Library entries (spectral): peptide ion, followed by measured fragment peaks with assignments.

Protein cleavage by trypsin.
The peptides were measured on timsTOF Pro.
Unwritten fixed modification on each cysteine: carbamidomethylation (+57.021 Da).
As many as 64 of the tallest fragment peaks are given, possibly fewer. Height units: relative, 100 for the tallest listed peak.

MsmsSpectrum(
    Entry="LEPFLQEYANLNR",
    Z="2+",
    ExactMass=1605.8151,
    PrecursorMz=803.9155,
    ions=[(217.131, 1, "int. PF-CO"), (243.133, 1, "b2"), (245.126, 2, "int. PF"), (358.158, 2), (358.211, 3, "int. PFL"), (373.170, 1), (441.250, 1), (486.260, 7), (495.241, 2, "y8-H2O++"), (516.288, 4, "y4"), (570.300, 1, "y5-NH3"), (587.324, 9, "y5"), (598.287, 1), (600.336, 3, "b5"), (601.278, 1), (615.309, 6, "int. PFLQE"), (639.313, 1), (660.341, 1), (678.349, 1), (728.386, 1), (750.384, 12, "y6"), (778.374, 3, "int. PFLQEY"), (787.837, 1), (795.352, 1), (831.397, 1), (849.417, 1), (857.440, 1, "b7"), (879.428, 15, "y7"), (880.464, 1), (911.453, 2), (979.469, 1), (989.458, 2), (1007.489, 24, "y8"), (1064.547, 1), (1118.557, 2), (1120.572, 13, "y9"), (1125.582, 4), (1134.574, 2), (1135.575, 2), (1250.605, 1, "y10-NH3"), (1267.638, 4, "y10"), (1346.663, 10), (1364.691, 100, "y11"), (1475.705, 1), (1493.731, 3, "y12"), (1561.795, 1), (1570.804, 1), (1605.817, 5), (1609.790, 2)]
)
Estimated confidence: 99%

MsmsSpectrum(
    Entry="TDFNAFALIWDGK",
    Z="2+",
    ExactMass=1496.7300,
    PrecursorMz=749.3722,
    ions=[(217.080, 4, "b2"), (262.116, 7, "int. FN"), (319.160, 10, "y3"), (333.154, 8, "int. FNA"), (364.147, 7, "b3"), (377.144, 5, "int. DFN"), (389.179, 3), (402.159, 5), (404.191, 6, "int. NAFA"), (433.172, 5), (435.200, 8), (448.177, 7), (460.183, 6, "b4-H2O"), (461.164, 7, "b4-NH3"), (463.193, 3), (476.175, 4), (478.192, 13, "b4"), (480.223, 3, "int. FNAF"), (487.186, 6), (487.229, 5, "y4-H2O"), (488.209, 4, "y4-NH3"), (500.248, 4), (504.208, 9), (505.238, 76, "y4"), (514.191, 6), (517.275, 5), (521.235, 4, "a5"), (531.218, 6, "b5-H2O"), (532.202, 16, "b5-NH3"), (534.232, 3), (549.228, 38, "b5"), (551.261, 3), (618.323, 54, "y5"), (630.359, 6), (633.268, 4), (651.277, 9), (661.261, 3), (664.341, 3), (668.299, 4, "a6"), (678.288, 4, "b6-H2O"), (679.272, 8, "b6-NH3"), (696.295, 8, "b6"), (702.394, 3), (722.311, 5), (731.406, 54, "y6"), (732.344, 3), (740.362, 7, "precursor-H2O++"), (767.336, 9, "b7"), (777.428, 4), (802.443, 86, "y7"), (812.431, 3), (845.386, 3), (863.394, 7, "b8-NH3"), (880.424, 7, "b8"), (949.512, 100, "y8"), (959.496, 4), (993.498, 6, "b9"), (1020.548, 51, "y9"), (1134.592, 40, "y10"), (1263.637, 4, "y11-H2O"), (1264.636, 6, "y11-NH3"), (1281.659, 16, "y11"), (1407.664, 4), (1480.709, 9)]
)
Estimated confidence: 99%